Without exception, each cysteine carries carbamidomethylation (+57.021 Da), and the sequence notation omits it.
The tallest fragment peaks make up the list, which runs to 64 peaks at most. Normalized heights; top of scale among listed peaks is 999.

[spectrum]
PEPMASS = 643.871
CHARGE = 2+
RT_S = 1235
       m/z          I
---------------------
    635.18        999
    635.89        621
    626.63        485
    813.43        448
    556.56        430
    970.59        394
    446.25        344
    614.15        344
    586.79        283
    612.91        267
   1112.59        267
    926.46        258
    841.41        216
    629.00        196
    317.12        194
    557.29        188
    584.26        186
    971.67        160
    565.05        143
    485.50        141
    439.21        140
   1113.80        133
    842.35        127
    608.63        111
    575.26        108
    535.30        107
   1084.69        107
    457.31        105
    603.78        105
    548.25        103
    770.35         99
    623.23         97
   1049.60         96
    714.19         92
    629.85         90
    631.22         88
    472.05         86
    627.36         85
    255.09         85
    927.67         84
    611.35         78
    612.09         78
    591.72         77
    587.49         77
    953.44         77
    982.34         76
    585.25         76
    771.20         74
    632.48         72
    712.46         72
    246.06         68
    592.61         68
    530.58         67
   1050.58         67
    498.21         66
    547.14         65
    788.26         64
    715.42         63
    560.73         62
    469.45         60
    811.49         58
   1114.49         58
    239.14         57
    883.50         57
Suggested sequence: SAGKIVREEAAR (low); alternatively SAGKLVREEAAR (low)
Labelled peaks for the leading candidate: 246.06 y2+ | 317.12 y3+ | 439.21 b5-H2O+ | 446.25 y4+ | 457.31 b5+ | 565.05 y10++ | 575.26 y5+ | 635.18 precursor-H2O++ | 712.46 b7+ | 813.43 y7-NH3+ or a8+ | 841.41 b8+ | 842.35 b8+ 13C | 926.46 y8-NH3+ | 953.44 b9-NH3+ | 970.59 b9+ | 971.67 b9+ 13C | 1112.59 b11+

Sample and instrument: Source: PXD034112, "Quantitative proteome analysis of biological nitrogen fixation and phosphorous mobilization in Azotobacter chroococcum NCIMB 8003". Recorded for this sample: organism: Azotobacter chroococcum; strain: NCIMB 8003; material: cells. Enzymatic digestion was performed using trypsin. Run on Orbitrap Fusion, fragmented with CID. Expect fragment mass errors of up to 0.5 m/z.